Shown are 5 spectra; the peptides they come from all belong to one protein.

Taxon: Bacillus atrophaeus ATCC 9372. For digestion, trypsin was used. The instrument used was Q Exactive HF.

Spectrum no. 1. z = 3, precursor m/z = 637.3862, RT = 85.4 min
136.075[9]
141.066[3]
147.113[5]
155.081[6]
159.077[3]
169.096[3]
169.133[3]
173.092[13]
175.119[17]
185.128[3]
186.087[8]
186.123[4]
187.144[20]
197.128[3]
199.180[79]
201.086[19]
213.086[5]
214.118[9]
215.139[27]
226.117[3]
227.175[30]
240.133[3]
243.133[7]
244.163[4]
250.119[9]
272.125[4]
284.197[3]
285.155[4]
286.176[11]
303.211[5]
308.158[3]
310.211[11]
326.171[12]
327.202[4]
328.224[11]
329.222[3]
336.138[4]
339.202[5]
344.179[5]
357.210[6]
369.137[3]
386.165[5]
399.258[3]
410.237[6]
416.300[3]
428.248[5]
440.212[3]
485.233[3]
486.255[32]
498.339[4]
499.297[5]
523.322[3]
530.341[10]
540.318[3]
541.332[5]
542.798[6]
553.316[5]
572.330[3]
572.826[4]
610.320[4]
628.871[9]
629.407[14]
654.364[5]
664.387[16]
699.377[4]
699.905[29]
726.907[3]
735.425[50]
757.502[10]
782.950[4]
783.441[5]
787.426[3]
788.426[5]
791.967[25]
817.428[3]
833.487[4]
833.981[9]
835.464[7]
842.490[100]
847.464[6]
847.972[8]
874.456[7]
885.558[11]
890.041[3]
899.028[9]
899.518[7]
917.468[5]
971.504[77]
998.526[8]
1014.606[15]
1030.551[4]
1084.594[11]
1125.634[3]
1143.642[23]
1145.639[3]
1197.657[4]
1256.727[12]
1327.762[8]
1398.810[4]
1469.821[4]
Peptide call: IITLAAALEEQKVNLKR
How sure: 99%
Fragment assignments: 175.119 is y1; 185.128 is int(LA); 186.123 is int(VN-CO); 187.144 is int(IT-CO); 197.128 is int(IT-H2O); 199.180 is a2; 214.118 is int(VN); 215.139 is int(IT); 227.175 is b2; 243.133 is int(LE); 286.176 is int(TLA); 303.211 is y2; 310.211 is b3-H2O; 327.202 is int(VNL); 328.224 is b3; 357.210 is int(TLAA); 399.258 is int(ITLA); 416.300 is y3; 499.297 is y8-NH3++; 530.341 is y4; 572.330 is y9++; 628.871 is y10++; 629.407 is y5; 664.387 is y11++; 699.905 is y12++; 726.907 is y13-NH3++; 735.425 is y13++; 757.502 is y6; 782.950 is y14-H2O++; 783.441 is y14-NH3++; 791.967 is y14++; 833.487 is y15-H2O++; 833.981 is y15-NH3++; 842.490 is y15++; 885.558 is y7; 890.041 is y16-H2O++; 899.028 is y16++; 1014.606 is y8; 1125.634 is y9-H2O; 1143.642 is y9; 1256.727 is y10; 1327.762 is y11; 1398.810 is y12; 1469.821 is y13
Another precursor seems to contribute: AEANVETILPGYTHLQR, charge 3, m/z 638.00; its peaks: 201.086 is b2; 272.125 is b3; 386.165 is b4; 485.233 is b5; 553.316 is y4; 654.364 is y5; 817.428 is y6; 874.456 is y7; 971.504 is y8; 1084.594 is y9

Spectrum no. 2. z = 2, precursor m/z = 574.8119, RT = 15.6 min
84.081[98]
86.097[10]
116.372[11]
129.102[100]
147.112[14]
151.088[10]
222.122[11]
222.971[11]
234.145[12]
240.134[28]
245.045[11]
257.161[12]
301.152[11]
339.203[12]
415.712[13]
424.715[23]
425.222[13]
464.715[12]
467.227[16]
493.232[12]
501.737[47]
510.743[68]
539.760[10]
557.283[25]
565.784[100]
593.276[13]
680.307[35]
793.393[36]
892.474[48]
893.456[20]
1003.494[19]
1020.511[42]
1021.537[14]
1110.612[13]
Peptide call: KQVISEETSK
How sure: 99%
Fragment assignments: 84.081 is immonium K-NH3; 86.097 is immonium L/I; 129.102 is y1-H2O; 147.112 is y1; 234.145 is y2; 240.134 is b2-NH3; 257.161 is b2; 339.203 is b3-NH3; 593.276 is y5; 680.307 is y6; 793.393 is y7; 892.474 is y8; 1003.494 is y9-NH3; 1020.511 is y9

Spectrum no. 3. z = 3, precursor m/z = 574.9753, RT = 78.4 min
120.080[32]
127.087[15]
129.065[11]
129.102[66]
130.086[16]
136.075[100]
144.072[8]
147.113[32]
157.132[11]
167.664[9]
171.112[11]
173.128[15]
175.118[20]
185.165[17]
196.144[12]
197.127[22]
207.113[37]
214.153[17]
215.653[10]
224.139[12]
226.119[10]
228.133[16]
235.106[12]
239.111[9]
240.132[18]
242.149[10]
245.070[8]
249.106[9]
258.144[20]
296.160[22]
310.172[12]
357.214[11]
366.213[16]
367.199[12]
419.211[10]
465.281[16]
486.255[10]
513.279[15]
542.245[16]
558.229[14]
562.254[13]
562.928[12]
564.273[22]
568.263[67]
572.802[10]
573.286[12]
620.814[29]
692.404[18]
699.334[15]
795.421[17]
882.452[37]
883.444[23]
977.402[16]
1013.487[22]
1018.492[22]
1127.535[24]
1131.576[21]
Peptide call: QLAAVLNMSEEKVYK
How sure: 99%
Fragment assignments: 129.102 is y1-H2O; 130.086 is y1-NH3; 136.075 is immonium Y; 147.113 is y1; 214.153 is a2; 224.139 is b2-H2O; 242.149 is b2; 296.160 is b3-NH3; 310.172 is y2; 357.214 is int(EKV); 366.213 is b4-H2O; 367.199 is b4-NH3; 465.281 is b5-H2O; 486.255 is int(EEKV); 564.273 is y9++; 620.814 is y10++; 692.404 is b7-H2O; 795.421 is y6; 882.452 is y7; 1013.487 is y8; 1127.535 is y9

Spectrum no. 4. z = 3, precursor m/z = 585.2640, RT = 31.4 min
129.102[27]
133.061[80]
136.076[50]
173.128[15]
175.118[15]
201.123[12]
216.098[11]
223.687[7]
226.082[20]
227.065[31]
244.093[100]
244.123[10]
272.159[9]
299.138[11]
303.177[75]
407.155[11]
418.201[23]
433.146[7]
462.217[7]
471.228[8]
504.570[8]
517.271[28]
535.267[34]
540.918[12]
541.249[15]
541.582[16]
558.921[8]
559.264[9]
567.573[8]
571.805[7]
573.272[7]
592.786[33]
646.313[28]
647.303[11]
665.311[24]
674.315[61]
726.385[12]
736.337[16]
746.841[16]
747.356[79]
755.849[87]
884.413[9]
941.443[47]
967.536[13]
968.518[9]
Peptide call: DQYYDKGHTEVDGAR
How sure: 99%
Fragment assignments: 136.076 is immonium Y; 175.118 is y1; 216.098 is a2; 226.082 is b2-H2O; 227.065 is b2-NH3; 244.093 is b2; 303.177 is y3; 407.155 is b3; 418.201 is y4; 462.217 is y9-H2O++; 471.228 is y9++; 517.271 is y5; 535.267 is y10++; 592.786 is y11++; 646.313 is y6; 665.311 is y12-H2O++; 674.315 is y12++; 746.841 is y13-H2O++; 747.356 is y7; 755.849 is y13++; 884.413 is y8; 941.443 is y9

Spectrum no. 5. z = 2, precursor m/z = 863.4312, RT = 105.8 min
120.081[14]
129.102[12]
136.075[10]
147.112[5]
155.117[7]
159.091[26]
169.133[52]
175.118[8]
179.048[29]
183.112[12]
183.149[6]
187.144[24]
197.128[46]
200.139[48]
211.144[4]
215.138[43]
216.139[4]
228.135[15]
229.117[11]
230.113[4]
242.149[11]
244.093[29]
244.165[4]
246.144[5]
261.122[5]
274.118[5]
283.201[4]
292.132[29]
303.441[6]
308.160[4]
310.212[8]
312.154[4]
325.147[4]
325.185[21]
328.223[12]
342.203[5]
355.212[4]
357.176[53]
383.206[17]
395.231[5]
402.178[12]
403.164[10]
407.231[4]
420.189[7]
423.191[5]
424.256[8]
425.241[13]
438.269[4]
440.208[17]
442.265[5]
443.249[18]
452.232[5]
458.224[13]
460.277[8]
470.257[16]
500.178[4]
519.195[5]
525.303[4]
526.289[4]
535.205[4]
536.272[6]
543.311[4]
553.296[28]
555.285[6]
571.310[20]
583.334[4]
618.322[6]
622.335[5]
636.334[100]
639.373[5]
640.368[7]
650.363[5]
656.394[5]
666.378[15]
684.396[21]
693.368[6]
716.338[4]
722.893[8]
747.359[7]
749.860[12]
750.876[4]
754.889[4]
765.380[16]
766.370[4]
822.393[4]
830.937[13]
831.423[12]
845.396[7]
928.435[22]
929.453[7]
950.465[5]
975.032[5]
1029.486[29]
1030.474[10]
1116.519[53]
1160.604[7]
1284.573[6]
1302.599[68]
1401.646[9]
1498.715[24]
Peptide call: NLPVWSTYEPGSTFK
How sure: 99%
Fragment assignments: 120.081 is immonium F; 129.102 is y1-H2O; 136.075 is immonium Y; 147.112 is y1; 159.091 is immonium W; 200.139 is a2; 228.135 is b2; 308.160 is b3-NH3; 310.212 is int(LPV); 325.185 is b3; 383.206 is int(PVW); 395.231 is y3; 407.231 is b4-NH3; 424.256 is b4; 618.322 is y6-H2O; 636.334 is y6; 747.359 is y7-H2O; 749.860 is y13++; 765.380 is y7; 928.435 is y8; 1029.486 is y9; 1116.519 is y10; 1284.573 is y11-H2O; 1302.599 is y11; 1401.646 is y12; 1498.715 is y13

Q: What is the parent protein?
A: serine-type D-Ala-D-Ala carboxypeptidase (BATR1942_05375, A0ABM5LW03).

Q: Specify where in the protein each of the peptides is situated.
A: QLAAVLNMSEEKVYK (95-109), NLPVWSTYEPGSTFK (283-297), IITLAAALEEQKVNLKR (298-314), DQYYDKGHTEVDGAR (315-329), KQVISEETSK (459-468).

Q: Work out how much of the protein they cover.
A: 11% coverage, from 72 of 639 residues.